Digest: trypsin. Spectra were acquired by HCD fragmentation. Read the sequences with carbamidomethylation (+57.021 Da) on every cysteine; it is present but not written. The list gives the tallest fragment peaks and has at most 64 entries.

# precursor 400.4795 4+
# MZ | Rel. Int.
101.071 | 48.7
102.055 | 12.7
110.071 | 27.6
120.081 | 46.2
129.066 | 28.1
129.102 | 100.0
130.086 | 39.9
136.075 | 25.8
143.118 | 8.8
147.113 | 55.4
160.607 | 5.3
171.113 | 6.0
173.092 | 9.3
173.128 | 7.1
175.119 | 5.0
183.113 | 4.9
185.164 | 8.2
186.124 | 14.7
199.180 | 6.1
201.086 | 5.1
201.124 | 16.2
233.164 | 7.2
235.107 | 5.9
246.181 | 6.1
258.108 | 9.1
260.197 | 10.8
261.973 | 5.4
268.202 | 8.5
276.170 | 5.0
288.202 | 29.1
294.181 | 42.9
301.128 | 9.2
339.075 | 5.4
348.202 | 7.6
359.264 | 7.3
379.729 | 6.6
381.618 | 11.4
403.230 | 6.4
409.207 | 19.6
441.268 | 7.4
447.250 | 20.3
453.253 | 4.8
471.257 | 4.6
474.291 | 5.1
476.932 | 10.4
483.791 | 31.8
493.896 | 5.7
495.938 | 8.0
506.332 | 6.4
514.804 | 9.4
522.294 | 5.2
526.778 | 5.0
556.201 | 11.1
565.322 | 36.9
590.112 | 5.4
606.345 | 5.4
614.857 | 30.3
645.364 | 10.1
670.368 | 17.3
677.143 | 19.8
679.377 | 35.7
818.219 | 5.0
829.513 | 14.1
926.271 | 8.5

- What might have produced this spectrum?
  #1 IGAEVYHNLKN(deam)VIK | 95%

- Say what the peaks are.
  y1-H2O (129.102), y1 (147.113), y1-NH3 (130.086), y9++ (565.322), y11++ (679.377), y8++ (483.791), y10++ (614.857), imm. H (110.071), imm. Y (136.075), y11-H2O++ (670.368), y7 (829.513), imm. E (102.055), y2 (260.197), y12+++ (476.932), internal-GAE (258.108), a2 (143.118), y13+++ (495.938), y3 (359.264), b2 (171.113), y10-NH3++ (606.345), y4 (474.291), y11+++ (453.253), internal-NLKN(deam) (471.257)

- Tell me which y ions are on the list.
  y1, y2, y3, y4, y7, y8, y9, y10, y11, y12 and y13.

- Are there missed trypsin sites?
  Missed sites: 1, after K10.

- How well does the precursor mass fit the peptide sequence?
  Calculated m/z: 400.4780; error: +3.8 ppm.

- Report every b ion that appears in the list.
  b2.